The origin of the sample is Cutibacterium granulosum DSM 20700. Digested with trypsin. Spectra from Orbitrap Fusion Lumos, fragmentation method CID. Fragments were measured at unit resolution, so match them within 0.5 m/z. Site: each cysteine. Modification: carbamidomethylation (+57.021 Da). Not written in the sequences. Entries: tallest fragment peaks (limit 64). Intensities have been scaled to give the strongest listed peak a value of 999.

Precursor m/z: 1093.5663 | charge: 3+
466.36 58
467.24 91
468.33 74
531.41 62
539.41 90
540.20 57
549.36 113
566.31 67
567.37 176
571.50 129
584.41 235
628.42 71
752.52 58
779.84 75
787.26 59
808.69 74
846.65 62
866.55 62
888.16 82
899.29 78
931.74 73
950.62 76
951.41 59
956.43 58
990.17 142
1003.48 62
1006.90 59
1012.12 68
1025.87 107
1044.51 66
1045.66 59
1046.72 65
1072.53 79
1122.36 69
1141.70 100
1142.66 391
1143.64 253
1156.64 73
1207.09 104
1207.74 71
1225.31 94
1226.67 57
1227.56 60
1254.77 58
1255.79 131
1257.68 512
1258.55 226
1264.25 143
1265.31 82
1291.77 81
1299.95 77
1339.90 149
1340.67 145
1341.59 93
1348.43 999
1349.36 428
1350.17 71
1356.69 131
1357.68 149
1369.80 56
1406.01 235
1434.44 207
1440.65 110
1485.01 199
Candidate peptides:
#1 VLVTGNPANTN(deam)ALIAATNATDIPN(deam)DHFAALTR (confidence 55%)
#2 VLVTGNPANTNALIAATN(deam)ATDIPN(deam)DHFAALTR (confidence 15%)
#3 VLVTGNPANTN(deam)ALIAATN(deam)ATDIPNDHFAALTR (confidence 10%)
Too few site-determining ions to place the modification firmly.
Neutral mass: 3277.677 Da
Fragment assignments for the first candidate:
y5	531.41
y10	1142.66
y11 +I	1255.79
y22(2+)	1156.64
y23(2+) +T	1207.09
y24(2+) +N	1264.25
y25(2+) +A	1299.95
y26(2+) +P	1348.43
y29(3+) +TGN	990.17
b6	584.41
b8 +PA	752.52
b9 +N	866.55
b6-H2O	566.31
b6-NH3	567.37
y10+i	1143.64